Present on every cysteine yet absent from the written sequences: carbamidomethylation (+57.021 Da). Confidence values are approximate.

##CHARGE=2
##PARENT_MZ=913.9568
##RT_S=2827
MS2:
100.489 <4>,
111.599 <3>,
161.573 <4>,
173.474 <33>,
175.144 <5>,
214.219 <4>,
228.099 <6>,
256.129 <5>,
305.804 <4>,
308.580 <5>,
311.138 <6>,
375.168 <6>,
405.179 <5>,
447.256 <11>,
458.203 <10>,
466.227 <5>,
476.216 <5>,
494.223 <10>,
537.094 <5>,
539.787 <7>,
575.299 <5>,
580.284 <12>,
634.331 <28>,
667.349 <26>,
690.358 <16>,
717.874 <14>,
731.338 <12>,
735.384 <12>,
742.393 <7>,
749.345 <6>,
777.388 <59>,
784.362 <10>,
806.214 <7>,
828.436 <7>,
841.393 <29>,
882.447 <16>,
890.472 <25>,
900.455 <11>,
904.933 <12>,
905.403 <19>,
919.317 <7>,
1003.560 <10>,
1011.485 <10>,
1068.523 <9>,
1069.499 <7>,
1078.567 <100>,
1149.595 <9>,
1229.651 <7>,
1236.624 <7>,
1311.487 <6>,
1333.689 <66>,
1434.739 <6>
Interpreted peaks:
634.331  y5
735.384  y6 +T
882.447  y7 +F
1078.567  y9 +PV
539.787  y9++
1149.595  y10 +A
575.299  y10++
1236.624  y11 +S
1333.689  y12 +P
667.349  y12++
1434.739  y13 +T
717.874  y13++
494.223  b5
749.345  b8 +PSA
228.099  b3-H2O
375.168  b4-H2O
476.216  b5-H2O
731.338  b8-H2O
466.227  a5
256.129  internal PSA
Proposed peptide: ASSFTPSAPVFTPSFQR
Assignment confidence: 99%
Molecular formula: C84H123N21O25 | Theoretical neutral mass: 1825.8999 Da | Mass error: -0.5 ppm | Intensity explained: 49% | From protein: Eukaryotic peptide chain release factor GTP-binding subunit (sup35, B6JYN0) | Protein positions: 34-50 | Organism: Schizosaccharomyces japonicus | Residues the ladder does not order: A1-F4, P9-V10, P13-R17

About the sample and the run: organism=Schizosaccharomyces japonicus. Peptides were generated by digestion with trypsin. Fragmentation: HCD; instrument: Orbitrap Fusion.